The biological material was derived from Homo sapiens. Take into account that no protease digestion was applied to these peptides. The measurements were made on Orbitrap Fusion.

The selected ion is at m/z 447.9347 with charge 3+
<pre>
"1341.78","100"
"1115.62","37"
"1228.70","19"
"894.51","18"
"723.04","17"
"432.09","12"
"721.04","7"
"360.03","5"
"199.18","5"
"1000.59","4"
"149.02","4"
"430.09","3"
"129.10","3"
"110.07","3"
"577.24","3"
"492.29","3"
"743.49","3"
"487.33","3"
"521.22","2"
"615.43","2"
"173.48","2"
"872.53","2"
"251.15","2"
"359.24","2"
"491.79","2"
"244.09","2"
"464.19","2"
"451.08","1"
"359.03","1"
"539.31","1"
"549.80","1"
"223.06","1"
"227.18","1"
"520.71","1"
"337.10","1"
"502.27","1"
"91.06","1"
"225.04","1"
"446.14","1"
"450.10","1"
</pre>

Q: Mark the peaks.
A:
359.24: y3
487.33: y4
615.43: y5
743.49: y6
872.53: y7
1000.59: y8
1115.62: y9
1228.70: y10
227.18: b2
491.79: y8-H2O^2+
549.80: y9-NH3^2+
199.18: a2
1341.78: precursor

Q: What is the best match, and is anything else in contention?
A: LLDQEQKKRAL [99%]

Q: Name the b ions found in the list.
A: b2.

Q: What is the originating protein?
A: DnaJ homolog subfamily C member 8 (DNAJC8, O75937), residues 110 to 120.